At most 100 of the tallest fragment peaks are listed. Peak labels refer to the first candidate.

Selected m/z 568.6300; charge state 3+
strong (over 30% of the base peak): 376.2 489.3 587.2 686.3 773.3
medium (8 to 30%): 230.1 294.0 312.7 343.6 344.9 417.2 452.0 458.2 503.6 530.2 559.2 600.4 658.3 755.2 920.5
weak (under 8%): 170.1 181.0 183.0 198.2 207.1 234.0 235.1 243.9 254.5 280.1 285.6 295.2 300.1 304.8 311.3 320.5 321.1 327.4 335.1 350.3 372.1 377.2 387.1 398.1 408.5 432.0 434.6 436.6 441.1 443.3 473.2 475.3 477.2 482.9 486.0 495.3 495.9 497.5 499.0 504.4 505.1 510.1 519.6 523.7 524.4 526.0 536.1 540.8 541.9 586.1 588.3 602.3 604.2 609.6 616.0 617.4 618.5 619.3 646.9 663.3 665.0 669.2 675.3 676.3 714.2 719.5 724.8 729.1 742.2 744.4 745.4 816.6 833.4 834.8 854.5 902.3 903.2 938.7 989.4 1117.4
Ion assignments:
- y1+, 376.2
- y2+, 489.3
- y3+, 617.4
- b2+, 458.2
- b3+, 587.2
- b4+, 686.3
- b5+, 773.3
- y3-NH3+, 600.4
- y5-H3PO4+, 833.4
- y5-H3PO4++, 417.2
- b2-NH3+, 441.1
- b4-NH3+, 669.2
- b7-H3PO4+, 989.4
- a4+, 658.3
- b4++ or y4-H3PO4++, 343.6
- b6+ or y6-H3PO4+, 920.5
- y1+ M+1, 377.2
- b3+ M+1, 588.3
Top hit: [+229.1629]-NNEVSFS[+79.9663]QIK[+229.1629]
Match confidence: 90%
Competing matches: [+229.1629]-AM[+15.9949]GT[+79.9663]MNRQLK[+229.1629] 5%
Different peptides fit this precursor.
Monoisotopic mass: 1702.8697 Da
Intensity explained: 51%
Precursor neutral mass: 1702.868 Da
Order not fixed by the main ion series: N1-N2, F6-S7

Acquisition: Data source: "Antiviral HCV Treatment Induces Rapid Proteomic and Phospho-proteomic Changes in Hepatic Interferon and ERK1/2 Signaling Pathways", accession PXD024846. Sample source (organism): Homo sapiens. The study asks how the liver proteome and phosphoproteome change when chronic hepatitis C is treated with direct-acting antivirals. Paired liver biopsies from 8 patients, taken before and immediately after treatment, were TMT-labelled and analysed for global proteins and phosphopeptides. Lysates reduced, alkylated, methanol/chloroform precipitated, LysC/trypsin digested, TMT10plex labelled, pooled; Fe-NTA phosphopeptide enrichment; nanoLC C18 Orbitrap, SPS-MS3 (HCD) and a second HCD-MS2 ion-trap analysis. The data come from Orbitrap Fusion. Low-resolution MS/MS; allow 0.5 m/z on fragment masses.